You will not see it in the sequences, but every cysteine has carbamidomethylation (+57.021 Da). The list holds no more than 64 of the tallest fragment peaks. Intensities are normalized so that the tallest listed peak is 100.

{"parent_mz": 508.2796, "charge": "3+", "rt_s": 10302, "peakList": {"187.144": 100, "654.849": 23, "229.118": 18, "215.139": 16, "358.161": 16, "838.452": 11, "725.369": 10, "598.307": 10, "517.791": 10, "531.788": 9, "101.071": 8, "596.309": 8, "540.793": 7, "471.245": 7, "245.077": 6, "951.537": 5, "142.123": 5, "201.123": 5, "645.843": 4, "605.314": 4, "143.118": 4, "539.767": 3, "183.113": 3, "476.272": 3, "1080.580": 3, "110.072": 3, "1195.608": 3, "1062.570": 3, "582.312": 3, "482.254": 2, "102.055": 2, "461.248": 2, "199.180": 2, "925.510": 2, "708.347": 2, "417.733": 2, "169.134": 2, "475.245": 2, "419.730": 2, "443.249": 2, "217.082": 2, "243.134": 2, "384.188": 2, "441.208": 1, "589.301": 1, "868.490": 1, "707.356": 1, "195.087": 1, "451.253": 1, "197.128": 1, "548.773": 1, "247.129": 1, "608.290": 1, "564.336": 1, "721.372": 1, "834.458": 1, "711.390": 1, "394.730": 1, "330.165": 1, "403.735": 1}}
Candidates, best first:
1. TILDELIQRGHEV (prob. 99%)
Elemental formula: C66H111N19O22
Calculated mass: 1521.8151 Da
Precursor error: +1.2 ppm
Organism: Homo sapiens
Precursor neutral mass: 1521.817 Da
Matched peaks: 101.071 [imm Q], 102.055 [imm E], 110.072 [imm H], 187.144 [a2], 195.087 [GH internal], 197.128 [b2-H2O], 215.139 [b2], 217.082 [DE-CO internal], 229.118 [y2-H2O], 243.134 [EL internal], 245.077 [DE internal], 247.129 [y2], 358.161 [LDE internal], 384.188 [y3], 419.730 [y7^2], 441.208 [y4], 443.249 [b4], 471.245 [ILDE internal], 476.272 [y8^2], 531.788 [y9-H2O^2], 540.793 [y9^2], 589.301 [y10-H2O^2], 598.307 [y10^2], 645.843 [y11-H2O^2], 654.849 [y11^2], 707.356 [y6-H2O], 708.347 [y6-NH3], 711.390 [y12^2], 725.369 [y6], 838.452 [y7], 951.537 [y8], 1062.570 [y9-H2O], 1080.580 [y9], 1195.608 [y10]

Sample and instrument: Sample species: Homo sapiens. Conditions of this sample: method: Q Exactive, LC-MS/MS. Ion dissociation was performed by HCD.